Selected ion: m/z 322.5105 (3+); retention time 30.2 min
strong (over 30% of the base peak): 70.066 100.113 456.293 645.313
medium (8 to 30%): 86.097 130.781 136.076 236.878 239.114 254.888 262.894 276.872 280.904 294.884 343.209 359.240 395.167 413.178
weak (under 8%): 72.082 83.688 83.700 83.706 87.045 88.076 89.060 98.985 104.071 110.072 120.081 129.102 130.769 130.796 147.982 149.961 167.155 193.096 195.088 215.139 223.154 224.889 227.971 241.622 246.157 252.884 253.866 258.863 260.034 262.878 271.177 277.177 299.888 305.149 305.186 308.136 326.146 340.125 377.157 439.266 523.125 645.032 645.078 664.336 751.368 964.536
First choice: THSSPPARL 99%
Modifications: none
Elemental formula: C41H68N14O13
Calculated mass: 964.5090 Da
Error: +0.7 ppm
Explained intensity: 45%
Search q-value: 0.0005
Observed mass: 964.510 Da
Residues the ladder does not order: T1-H2, A7-L9
Peak annotations:
70.07 imm(P)
456.29 y4
395.17 b4-H2O
413.18 b4
359.24 y3
239.11 b2
86.10 imm(L/I)
308.14 b3-H2O
110.07 imm(H)
277.18 y5++
439.27 y4-NH3
326.15 b3
271.18 y2-NH3

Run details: The sample was obtained from Homo sapiens. The sample: material: lung tumor tissue; clinical group: non-small cell lung carcinoma; extract: MHC class I immunoprecipitation (W6/32), eluted peptides. The peptides were not produced by a protease digestion step. The measurements were made on orbitrap.